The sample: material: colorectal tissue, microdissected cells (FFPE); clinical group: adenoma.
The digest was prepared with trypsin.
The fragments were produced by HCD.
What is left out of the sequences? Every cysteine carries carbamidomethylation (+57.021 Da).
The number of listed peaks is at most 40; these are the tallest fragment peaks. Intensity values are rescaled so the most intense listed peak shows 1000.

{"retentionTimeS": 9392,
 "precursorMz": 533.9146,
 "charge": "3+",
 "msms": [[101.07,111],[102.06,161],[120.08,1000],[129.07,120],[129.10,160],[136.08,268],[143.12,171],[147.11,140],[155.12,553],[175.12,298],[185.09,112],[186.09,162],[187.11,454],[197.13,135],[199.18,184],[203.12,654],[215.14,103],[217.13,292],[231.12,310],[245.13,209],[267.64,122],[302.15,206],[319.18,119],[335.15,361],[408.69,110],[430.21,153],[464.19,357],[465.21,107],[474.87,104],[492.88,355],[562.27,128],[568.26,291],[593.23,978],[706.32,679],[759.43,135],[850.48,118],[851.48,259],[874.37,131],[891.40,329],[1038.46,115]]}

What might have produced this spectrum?
VMFSPFGQIEECR
Match probability: 99%

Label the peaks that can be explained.
120.08 = immonium F, 593.23 = y4, 706.32 = y5, 203.12 = a2, 335.15 = y2, 464.19 = y3, 891.40 = y7, 231.12 = b2, 175.12 = y1, 217.13 = int PF-CO, 568.26 = y9++, 245.13 = int PF, 302.15 = int PFG, 186.09 = int GQ, 102.06 = immonium E, 430.21 = int PFGQ, 874.37 = y7-NH3, 562.27 = b5, 1038.46 = y8, 185.09 = int SP, 101.07 = immonium Q, 408.69 = y6-H2O++, 465.21 = b4

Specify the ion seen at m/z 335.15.
m/z 335.15 = y2; the last 2 residues (CR), charge 1+.

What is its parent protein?
CUGBP Elav-like family member 2 (CELF2, O95319), residues 150 to 162.